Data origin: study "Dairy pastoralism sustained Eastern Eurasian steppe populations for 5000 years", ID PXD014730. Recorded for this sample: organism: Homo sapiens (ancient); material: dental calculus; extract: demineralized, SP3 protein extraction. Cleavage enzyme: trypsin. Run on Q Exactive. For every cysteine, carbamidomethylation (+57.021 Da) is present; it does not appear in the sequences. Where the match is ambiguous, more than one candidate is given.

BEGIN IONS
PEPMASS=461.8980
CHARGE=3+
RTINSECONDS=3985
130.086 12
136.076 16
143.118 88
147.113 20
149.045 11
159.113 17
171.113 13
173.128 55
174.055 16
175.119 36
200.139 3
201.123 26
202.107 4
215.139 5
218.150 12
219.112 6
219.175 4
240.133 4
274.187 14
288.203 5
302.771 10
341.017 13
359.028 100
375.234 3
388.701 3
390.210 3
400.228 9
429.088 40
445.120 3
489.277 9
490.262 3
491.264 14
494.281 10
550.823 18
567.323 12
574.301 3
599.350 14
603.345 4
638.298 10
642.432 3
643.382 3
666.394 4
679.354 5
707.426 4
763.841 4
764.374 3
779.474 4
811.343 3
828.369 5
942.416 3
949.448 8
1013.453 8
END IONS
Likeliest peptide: GISLANW[+3.9949]M[+15.9949]CLAK
Reliability: 90%
Bonds covered: 8 of 11
Identified fragments:
* 130.086 = y_1-17
* 143.118 = a_2
* 147.113 = y_1
* 171.113 = b_2
* 200.139 = y_2-18
* 201.123 = y_2-17
* 218.150 = y_2
* 240.133 = b_3-18
* 491.264 = y_4
* 574.301 = y_5-64
* 638.298 = y_5
* 764.374 = y_6-64
* 811.343 = y_6-17
* 828.369 = y_6
* 942.416 = y_7
* 949.448 = y_8-64
* 1013.453 = y_8